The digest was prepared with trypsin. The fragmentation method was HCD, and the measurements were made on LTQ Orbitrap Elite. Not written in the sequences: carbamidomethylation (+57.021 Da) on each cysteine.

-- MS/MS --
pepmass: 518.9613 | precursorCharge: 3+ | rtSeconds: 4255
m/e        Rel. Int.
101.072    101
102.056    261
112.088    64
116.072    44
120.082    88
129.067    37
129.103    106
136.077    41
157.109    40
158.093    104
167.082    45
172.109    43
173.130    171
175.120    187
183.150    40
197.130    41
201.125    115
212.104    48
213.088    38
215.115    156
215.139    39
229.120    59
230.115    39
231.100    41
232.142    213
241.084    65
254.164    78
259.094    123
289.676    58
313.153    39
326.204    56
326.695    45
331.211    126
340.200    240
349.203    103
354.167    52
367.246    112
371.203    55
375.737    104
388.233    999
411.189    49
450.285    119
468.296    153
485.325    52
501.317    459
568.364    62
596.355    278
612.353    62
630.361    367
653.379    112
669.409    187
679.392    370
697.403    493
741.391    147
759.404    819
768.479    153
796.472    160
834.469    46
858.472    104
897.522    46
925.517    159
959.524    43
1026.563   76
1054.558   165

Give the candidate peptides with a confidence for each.
* RPITQTVEELGVGR | near certain

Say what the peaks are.
175.120 y1 | 232.142 y2 | 331.211 y3 | 388.233 y4 | 501.317 y5 | 630.361 y6 | 759.404 y7 | 858.472 y8 | 959.524 y9 | 254.164 b2 | 367.246 b3 | 468.296 b4 | 596.355 b5 | 697.403 b6 | 349.203 b6^2 | 796.472 b7 | 925.517 b8 | 1054.558 b9 | 157.109 y1-H2O | 158.093 y1-NH3 | 215.115 y2-NH3 | 371.203 y4-NH3 | 612.353 y6-H2O | 741.391 y7-H2O | 450.285 b4-H2O | 289.676 b5-H2O^2 | 679.392 b6-H2O | 340.200 b6-H2O^2 | 568.364 a5 | 669.409 a6 | 768.479 a7 | 897.522 a8 | 1026.563 a9 | 173.130 TV-CO internal | 197.130 IT-H2O internal | 201.125 TV internal | 212.104 TQ-H2O internal | 215.139 IT internal | 229.120 VE internal | 230.115 TQ internal | 231.100 EE-CO internal | 241.084 EE-H2O internal | 259.094 EE internal | 101.072 imm(Q) | 102.056 imm(E) | 112.088 imm(R-NH3)

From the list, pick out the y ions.
y1, y2, y3, y4, y5, y6, y7, y8 and y9.